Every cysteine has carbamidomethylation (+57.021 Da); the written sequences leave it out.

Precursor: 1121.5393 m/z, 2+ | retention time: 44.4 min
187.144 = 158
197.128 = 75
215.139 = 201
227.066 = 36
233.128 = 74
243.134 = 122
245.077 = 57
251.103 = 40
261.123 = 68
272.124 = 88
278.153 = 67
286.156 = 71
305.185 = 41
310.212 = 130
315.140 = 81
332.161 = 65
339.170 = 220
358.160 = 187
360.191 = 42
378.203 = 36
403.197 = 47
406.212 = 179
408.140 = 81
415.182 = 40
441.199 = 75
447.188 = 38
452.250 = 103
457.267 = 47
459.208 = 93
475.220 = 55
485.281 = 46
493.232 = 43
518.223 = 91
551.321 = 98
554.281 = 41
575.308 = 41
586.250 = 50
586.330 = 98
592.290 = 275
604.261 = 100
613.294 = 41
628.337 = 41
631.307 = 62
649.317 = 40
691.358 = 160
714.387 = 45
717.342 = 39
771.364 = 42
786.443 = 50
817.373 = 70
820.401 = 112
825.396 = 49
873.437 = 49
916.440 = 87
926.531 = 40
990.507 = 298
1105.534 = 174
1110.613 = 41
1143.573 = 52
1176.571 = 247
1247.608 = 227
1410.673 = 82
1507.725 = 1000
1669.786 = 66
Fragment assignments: a2 = 187.144, b2-H2O = 197.128, b2 = 215.139, internal ED-H2O = 227.066, internal YP-CO = 233.128, internal IE = 243.134, internal ED = 245.077, internal YP = 261.123, y2 = 278.153, internal VW = 286.156, b3-H2O = 310.212, y3-NH3 = 332.161, internal IED = 358.160, internal PYAA = 403.197, y4 = 406.212, internal EDY = 408.140, internal DGLE = 415.182, b4 = 457.267, internal TIED = 459.208, internal PYAAD = 518.223, b5-H2O = 554.281, y5 = 592.290, y6 = 691.358, b6-H2O = 717.342, y7 = 820.401, y9 = 990.507, y10 = 1105.534, y11 = 1176.571, y12 = 1247.608, y13 = 1410.673, y14 = 1507.725
Proposed sequence: LTIEDYPYAADGLEVWGAMK 0.99
Chemical formula: C103H152N22O32S; Error: -1.0 ppm; Matched intensity: 69%; Protein match: Lipoxygenase (LOC112292633, A9U1H4); Position in protein: 688-707; Neutral mass: 2241.064 Da; Order not shown by the fragments: L1-T2, I3-E4, D5-Y6, G12-L13, G17-A18, M19-K20

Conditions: Experimental condition: organism: Physcomitrella patens. Proteins were proteolysed with trypsin. MS/MS acquired on Q Exactive.